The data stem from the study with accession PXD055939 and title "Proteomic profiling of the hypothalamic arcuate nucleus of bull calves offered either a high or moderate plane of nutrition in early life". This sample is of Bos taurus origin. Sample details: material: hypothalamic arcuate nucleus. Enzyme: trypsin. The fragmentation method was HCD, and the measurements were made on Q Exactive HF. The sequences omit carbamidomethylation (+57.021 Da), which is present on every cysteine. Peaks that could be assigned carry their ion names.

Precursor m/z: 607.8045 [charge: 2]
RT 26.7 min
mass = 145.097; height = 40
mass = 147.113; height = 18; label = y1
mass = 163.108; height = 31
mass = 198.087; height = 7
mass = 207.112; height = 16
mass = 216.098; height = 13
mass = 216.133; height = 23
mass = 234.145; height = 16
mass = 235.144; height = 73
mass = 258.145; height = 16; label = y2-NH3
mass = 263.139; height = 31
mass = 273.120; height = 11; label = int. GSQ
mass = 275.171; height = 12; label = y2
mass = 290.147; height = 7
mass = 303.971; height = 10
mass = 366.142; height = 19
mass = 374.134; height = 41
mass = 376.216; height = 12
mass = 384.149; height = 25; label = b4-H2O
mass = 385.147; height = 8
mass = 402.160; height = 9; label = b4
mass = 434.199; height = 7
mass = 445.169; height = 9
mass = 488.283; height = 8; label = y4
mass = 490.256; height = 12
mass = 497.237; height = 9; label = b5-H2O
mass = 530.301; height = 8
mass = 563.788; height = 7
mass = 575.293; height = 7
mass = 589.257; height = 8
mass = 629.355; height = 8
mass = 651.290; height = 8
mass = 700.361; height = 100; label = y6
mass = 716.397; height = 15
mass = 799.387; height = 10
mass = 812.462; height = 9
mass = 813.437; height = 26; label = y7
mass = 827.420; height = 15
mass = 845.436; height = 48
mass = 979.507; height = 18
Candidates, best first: {"EGSQLPDNVQK": 0.99}
Protein match: Oxidation resistance protein 1 (NCOA7, F1MP72); Organism: Bos taurus; Observed mass: 1213.594 Da; Order not shown by the fragments: E1-Q4, P6-D7, N8-V9